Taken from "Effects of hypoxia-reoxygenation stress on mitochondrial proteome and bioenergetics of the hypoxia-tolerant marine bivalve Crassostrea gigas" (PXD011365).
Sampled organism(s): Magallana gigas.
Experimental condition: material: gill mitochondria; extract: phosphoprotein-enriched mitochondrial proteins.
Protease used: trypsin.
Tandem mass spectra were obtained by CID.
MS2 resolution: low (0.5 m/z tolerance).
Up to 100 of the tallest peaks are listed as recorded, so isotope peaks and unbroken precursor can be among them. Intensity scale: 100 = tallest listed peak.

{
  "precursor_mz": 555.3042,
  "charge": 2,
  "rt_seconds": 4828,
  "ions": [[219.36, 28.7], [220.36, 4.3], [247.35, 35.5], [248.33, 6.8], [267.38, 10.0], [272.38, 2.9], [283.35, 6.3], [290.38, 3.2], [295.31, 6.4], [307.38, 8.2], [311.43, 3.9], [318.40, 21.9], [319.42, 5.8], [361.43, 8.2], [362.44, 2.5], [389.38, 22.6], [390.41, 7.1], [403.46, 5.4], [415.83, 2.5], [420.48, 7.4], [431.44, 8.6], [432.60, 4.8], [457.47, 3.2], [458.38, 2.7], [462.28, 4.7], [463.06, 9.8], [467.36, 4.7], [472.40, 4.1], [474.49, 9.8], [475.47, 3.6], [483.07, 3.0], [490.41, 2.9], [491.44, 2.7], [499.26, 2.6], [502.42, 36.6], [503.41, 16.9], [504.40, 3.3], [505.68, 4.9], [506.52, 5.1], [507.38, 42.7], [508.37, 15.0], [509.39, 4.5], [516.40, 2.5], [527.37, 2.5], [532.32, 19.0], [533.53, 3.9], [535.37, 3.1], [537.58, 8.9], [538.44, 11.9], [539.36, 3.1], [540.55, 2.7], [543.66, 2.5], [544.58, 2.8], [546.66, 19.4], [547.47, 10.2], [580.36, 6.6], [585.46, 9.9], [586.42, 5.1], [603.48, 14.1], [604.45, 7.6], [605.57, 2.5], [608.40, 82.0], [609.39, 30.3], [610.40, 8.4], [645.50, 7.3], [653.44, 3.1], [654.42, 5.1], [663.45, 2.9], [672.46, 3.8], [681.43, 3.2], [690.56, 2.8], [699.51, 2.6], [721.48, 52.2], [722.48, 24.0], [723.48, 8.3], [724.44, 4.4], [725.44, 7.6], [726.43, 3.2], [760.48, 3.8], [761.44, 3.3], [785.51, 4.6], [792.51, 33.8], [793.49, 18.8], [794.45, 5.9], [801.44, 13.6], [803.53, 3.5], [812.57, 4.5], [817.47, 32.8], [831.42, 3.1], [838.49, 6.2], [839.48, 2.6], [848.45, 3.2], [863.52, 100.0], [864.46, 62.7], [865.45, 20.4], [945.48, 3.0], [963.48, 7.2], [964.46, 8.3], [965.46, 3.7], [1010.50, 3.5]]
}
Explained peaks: y2 +C[+57.0215]K (307.38) | y3 +L (420.48) | y4 +S (507.38) | y5 +T (608.40) | y6 +I (721.48) | y7 +A (792.51) | y8 +A (863.52) | b2 +VF (247.35) | b3 +A (318.40) | b4 +A (389.38) | b5 +I (502.42) | b6 +T (603.48) | b7 +S (690.56) | b8 +L (803.53) | b6-H2O (585.46) | b7-H2O (672.46) | b8-H2O (785.51) | a2 (219.36) | a3 (290.38) | y6^2+ or a4 (361.43) | prec-H2O^2+ (546.66) | b4 isotope (390.41) | y4 isotope (508.37) | y5 isotope (609.39) | y6 isotope (722.48) | y7 isotope (793.49) | y8 isotope (864.46)
Peptide call: VFAAITSLC[+57.0215]K (confidence 0.99)
PTMs: carbamidomethylation on C9
Elemental formula: C50H84N12O14S
Taxon: Magallana gigas
Precursor neutral mass: 1108.594 Da
Order not shown by the fragments: V1-F2, C9-K10